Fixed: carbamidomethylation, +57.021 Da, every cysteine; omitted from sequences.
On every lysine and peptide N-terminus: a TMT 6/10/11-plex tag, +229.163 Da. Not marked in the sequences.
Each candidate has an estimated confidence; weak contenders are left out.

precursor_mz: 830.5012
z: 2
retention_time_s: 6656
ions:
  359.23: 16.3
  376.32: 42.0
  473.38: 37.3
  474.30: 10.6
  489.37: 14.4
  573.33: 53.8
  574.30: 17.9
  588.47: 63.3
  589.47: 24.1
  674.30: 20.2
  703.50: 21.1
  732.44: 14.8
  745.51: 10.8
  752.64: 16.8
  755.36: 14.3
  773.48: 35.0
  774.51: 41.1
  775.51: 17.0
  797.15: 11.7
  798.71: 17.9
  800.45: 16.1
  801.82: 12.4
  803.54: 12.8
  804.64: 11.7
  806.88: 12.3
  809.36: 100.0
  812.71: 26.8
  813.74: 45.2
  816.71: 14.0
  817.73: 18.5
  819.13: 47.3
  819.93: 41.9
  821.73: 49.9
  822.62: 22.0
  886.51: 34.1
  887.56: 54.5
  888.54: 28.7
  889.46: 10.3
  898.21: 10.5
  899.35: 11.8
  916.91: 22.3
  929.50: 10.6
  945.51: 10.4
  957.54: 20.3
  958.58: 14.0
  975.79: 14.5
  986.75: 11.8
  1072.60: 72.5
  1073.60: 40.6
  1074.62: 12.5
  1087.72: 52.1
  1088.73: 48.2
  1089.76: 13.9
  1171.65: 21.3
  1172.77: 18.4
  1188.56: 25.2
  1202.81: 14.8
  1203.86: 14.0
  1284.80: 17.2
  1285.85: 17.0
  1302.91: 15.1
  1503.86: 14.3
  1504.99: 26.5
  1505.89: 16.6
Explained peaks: 1072.60 b_8, 588.47 y_3, 887.56 y_6, 573.33 b_3, 1087.72 y_8, 821.73 precursor-H2O^2, 376.32 y_1, 774.51 y_5, 1073.60 b_8 iso1, 773.48 b_5, 886.51 b_6, 888.54 y_6 iso1, 589.47 y_3 iso1, 1171.65 b_9, 703.50 y_4, 957.54 b_7, 674.30 b_4, 1172.77 b_9 iso1, 574.30 b_3 iso1, 1284.80 b_10 or y_10-NH3, 775.51 y_5 iso1, 359.23 b_1, 1202.81 y_9, 489.37 y_2, 755.36 b_5-H2O, 958.58 b_7 iso1, 1203.86 y_9 iso1, 986.75 y_7
Best candidate: EVN(deam)TVLADVIK
Conf.: 99%
Chemical formula: C69[13C]8H132N14[15N]2O23 | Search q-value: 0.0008 | Observed mass: 1658.988 Da

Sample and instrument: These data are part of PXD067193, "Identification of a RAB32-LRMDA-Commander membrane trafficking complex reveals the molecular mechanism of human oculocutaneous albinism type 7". Sample from Homo sapiens. Recorded for this sample: material: GFP-trap pulldown from cultured cells; treatment: GFP-trap pull-down; method: TMT 10plex, high-pH fractionated, SPS-MS3, Proteome Discoverer result file. The proteins underwent trypsin digestion. Spectra were acquired by CID fragmentation. Low-resolution MS/MS; allow 0.5 m/z on fragment masses.